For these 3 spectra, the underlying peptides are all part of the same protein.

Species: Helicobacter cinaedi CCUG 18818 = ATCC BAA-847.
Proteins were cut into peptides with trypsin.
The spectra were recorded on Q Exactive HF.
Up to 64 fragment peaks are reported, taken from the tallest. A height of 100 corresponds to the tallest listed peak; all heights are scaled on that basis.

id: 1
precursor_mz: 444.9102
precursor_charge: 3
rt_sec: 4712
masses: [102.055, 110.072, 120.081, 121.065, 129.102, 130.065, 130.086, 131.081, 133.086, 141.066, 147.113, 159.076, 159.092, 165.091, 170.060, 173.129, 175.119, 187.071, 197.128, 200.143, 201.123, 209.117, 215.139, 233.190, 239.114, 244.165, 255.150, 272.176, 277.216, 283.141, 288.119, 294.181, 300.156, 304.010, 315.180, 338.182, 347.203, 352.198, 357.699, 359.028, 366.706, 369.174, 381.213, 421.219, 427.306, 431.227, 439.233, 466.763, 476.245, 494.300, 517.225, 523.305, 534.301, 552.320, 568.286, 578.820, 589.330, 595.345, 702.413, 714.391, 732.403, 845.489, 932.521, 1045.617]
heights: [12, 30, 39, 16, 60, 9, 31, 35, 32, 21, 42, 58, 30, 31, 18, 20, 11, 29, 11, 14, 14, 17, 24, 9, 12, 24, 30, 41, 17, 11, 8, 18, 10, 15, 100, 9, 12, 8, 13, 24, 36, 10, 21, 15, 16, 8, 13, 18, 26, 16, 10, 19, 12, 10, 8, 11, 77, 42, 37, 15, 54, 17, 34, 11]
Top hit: TGELSIHTLSFK (prob. 99%)
Peak identities: 102.06 E immonium, 110.07 H immonium, 120.08 F immonium, 129.10 y1-H2O, 130.09 y1-NH3, 131.08 a2, 141.07 b2-H2O, 147.11 y1, 159.08 b2, 173.13 int. LS-CO, 187.07 int. GE, 197.13 int. TL-H2O, 201.12 int. LS, 215.14 int. TL, 239.11 int. HT, 288.12 b3, 294.18 y2, 300.16 int. GEL, 338.18 int. SIH, 352.20 int. IHT, 357.70 y6-H2O^2+, 366.71 y6^2+, 381.21 y3, 439.23 parent-NH3^3+, 466.76 y8^2+, 494.30 y4, 523.31 y9^2+, 578.82 y10-H2O^2+, 595.35 y5, 714.39 y6-H2O, 732.40 y6, 845.49 y7, 932.52 y8
Likely co-fragmented peptide: WLLEATR [z=2] - 175.12 y1, 347.20 y3, 476.25 y4, 589.33 y5, 702.41 y6

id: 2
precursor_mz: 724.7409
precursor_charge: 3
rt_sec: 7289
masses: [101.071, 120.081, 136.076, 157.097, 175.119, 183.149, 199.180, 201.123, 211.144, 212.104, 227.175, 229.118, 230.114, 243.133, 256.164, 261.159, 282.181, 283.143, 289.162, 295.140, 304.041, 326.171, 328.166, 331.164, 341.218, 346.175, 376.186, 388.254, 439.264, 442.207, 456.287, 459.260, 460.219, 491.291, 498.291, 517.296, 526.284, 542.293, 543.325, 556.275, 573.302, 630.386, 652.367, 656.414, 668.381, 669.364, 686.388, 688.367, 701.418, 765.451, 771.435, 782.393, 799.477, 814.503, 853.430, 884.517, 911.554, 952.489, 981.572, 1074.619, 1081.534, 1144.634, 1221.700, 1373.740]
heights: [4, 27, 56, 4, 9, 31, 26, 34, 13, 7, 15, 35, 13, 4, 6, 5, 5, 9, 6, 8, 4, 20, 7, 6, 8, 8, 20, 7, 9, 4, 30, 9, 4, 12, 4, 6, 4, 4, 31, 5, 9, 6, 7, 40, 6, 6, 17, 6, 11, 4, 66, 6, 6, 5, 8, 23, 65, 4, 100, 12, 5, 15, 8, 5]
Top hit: LINPTFITQYPIDISPLAR (prob. 99%)
Peak identities: 101.07 Q immonium, 120.08 F immonium, 136.08 Y immonium, 175.12 y1, 183.15 int. PI-CO, 199.18 a2, 201.12 int. IS, 211.14 int. PI, 212.10 int. NP, 227.18 b2, 229.12 int. ID, 230.11 int. TQ, 261.16 int. FI, 282.18 int. PLA, 326.17 int. PID, 328.17 int. PTF-H2O, 341.22 b3, 346.18 int. PTF, 439.26 y4-NH3, 459.26 int. PTFI, 460.22 int. NPTF, 491.29 y9^2+, 526.28 int. PIDIS, 543.33 y5, 656.41 y6, 668.38 b6-H2O, 669.36 b6-NH3, 686.39 b6, 688.37 int. PTFITQ, 771.44 y7, 799.48 b7, 884.52 y8, 981.57 y9, 1144.63 y10, 1373.74 y12

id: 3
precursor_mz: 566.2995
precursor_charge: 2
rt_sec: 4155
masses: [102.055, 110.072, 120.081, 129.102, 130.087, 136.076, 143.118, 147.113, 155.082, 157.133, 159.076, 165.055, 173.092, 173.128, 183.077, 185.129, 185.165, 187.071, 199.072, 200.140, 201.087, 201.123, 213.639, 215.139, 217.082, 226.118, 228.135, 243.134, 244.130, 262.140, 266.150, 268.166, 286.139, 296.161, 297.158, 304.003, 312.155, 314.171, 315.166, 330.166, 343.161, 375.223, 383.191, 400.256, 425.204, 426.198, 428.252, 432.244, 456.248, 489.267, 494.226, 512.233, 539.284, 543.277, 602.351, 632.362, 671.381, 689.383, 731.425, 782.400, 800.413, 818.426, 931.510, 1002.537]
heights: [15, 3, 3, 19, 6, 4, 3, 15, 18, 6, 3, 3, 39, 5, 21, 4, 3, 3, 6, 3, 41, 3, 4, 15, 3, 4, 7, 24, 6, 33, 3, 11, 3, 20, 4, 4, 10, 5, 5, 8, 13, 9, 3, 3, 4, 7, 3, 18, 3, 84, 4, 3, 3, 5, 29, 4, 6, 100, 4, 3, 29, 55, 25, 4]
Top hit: EALESIGGLDK (prob. 99%)
Peak identities: 102.06 a1, 129.10 y1-H2O, 130.09 y1-NH3, 147.11 y1, 157.13 int. AL-CO, 173.09 a2, 173.13 int. SI-CO, 183.08 b2-H2O, 185.13 int. AL, 199.07 int. ES-H2O, 201.09 b2, 201.12 int. SI, 215.14 int. LE-CO, 217.08 int. ES, 228.14 int. IGG, 243.13 int. LE, 244.13 y2-H2O, 262.14 y2, 286.14 int. GLD, 296.16 b3-H2O, 312.16 int. LES-H2O, 314.17 b3, 315.17 int. SIGG, 330.17 int. LES, 343.16 int. GGLD, 375.22 y3, 425.20 b4-H2O, 432.24 y4, 489.27 y5, 512.23 b5-H2O, 602.35 y6, 689.38 y7, 800.41 y8-H2O, 818.43 y8, 931.51 y9

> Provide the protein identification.
Lysine--tRNA ligase (lysS, A0AAI8MIZ1).

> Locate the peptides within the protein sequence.
TGELSIHTLSFK (130-141), EALESIGGLDK (327-337), LINPTFITQYPIDISPLAR (379-397).

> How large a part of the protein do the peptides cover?
Coverage = 42/526 residues = 8%.